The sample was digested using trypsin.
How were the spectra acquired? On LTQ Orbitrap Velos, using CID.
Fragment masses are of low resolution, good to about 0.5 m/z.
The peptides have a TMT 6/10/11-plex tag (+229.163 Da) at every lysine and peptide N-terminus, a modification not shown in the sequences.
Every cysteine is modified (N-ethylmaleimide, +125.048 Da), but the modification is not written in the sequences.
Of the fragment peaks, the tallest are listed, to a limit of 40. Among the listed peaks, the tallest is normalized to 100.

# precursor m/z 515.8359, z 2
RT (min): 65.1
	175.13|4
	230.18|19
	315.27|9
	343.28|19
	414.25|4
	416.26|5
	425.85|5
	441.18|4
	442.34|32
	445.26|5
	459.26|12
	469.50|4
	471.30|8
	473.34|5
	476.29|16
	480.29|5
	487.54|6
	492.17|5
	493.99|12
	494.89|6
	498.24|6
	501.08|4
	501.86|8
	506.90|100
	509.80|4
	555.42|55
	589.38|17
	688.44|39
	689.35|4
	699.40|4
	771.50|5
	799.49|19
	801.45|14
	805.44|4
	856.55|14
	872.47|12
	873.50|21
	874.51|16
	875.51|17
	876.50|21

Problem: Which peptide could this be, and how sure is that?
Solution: LVLPFGR - 0.99

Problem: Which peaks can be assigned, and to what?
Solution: 506.90 = p-H2O^2 | 555.42 = b3 | 688.44 = y6 | 442.34 = b2 | 343.28 = b1 | 799.49 = b5 | 589.38 = y5 | 476.29 = y4 | 856.55 = b6 | 459.26 = y4-NH3 | 315.27 = a1 | 771.50 = a5 | 414.25 = a2 | 175.13 = y1 | 689.35 = y6 M+1

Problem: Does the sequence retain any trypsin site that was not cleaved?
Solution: None.

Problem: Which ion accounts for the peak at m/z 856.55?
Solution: The annotation at m/z 856.55 is b6, which stands for the first 6 residues (LVLPFG), charge 1+.